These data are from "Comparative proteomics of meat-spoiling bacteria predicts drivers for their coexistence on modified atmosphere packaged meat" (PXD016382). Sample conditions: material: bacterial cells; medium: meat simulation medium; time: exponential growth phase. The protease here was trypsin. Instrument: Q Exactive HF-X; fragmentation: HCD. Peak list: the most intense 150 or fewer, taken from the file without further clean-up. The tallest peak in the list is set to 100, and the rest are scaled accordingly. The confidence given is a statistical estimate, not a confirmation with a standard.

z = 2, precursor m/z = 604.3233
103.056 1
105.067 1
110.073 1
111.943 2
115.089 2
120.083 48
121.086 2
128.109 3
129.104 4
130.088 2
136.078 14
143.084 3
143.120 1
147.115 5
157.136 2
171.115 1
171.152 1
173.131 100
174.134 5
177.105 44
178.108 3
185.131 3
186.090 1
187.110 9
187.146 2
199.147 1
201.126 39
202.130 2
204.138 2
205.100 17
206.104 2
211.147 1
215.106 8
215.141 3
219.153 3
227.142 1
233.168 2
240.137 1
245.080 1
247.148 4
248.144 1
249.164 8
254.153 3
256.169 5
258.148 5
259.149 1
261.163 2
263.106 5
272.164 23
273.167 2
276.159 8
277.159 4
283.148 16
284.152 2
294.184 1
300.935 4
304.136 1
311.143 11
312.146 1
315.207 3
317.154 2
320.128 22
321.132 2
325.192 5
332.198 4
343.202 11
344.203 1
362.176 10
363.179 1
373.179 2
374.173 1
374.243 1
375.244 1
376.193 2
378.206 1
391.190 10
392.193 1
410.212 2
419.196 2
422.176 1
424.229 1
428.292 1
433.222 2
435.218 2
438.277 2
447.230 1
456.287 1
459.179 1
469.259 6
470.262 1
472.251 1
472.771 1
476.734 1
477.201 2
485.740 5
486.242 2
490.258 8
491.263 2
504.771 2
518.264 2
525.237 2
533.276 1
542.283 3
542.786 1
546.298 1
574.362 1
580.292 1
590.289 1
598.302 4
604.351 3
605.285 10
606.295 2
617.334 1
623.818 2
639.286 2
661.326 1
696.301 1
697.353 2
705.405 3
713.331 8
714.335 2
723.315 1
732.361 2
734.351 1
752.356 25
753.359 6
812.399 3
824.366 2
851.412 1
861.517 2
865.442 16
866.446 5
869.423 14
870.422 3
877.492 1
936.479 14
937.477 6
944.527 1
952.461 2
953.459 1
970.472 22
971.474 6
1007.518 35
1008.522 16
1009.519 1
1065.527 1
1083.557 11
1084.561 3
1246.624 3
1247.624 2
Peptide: SIAALFDVDEK
Posterior probability: 0.99
Alternative assignments: none
Modified residues: none
Formula: C54H86N12O19
Matched intensity: 58%
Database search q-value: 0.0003
Source protein: Penicillin-binding transpeptidase domain-containing protein (CNY62_03105, A0A1D2LX13)
Location: 209-219
Precursor neutral mass: 1206.632 Da
Ions assigned:
ion	m/z
y1	147.115
y2	276.159
y3	391.190
y4	490.258
y6	752.356
y7	865.442
y7²⁺	433.222
y8	936.479
y9	1007.518
b2	201.126
b3	272.164
b4	343.202
b5	456.287
y1-H2O	129.104
y1-NH3	130.088
y2-H2O	258.148
y3-H2O	373.179
y4-H2O	472.251
y6-H2O	734.351
b3-H2O	254.153
b4-H2O	325.192
b5-H2O	438.277
a2	173.131
a4	315.207
a5	428.292
internal AA-CO	115.089
internal AA	143.084
internal IA-CO	157.136
internal IA	185.131
internal DV-CO	187.110
internal DV	215.106
internal LF-CO	233.168
internal DE	245.080
internal IAA	256.169
internal LF	261.163
internal FD	263.106
internal FDV	362.176
internal LFD	376.193
internal ALFD	447.230
internal DVDE	459.179
internal FDVD	477.201
imm. F	120.083
imm. F iso1	121.086
a2 iso1	174.134
b2 iso1	202.130
y2-H2O iso1	259.149
b3 iso1	273.167
b4 iso1	344.203
internal FDV iso1	363.179
y3 iso1	392.193
y4 iso1	491.263
y6 iso1	753.359
y7 iso1	866.446
y8 iso1	937.477
y9 iso1	1008.522
y9 iso2	1009.519
Likely co-fragmented peptide: GFDVFYLTGVDEHGQK (3+, m/z 604.63): b2 205.100, b3 320.128, y3 332.198, b4 419.196, y4 469.259, y5 598.302, y6 713.331, y7 812.399, y8 869.423, y9 970.472, y10 1083.557, y11 1246.624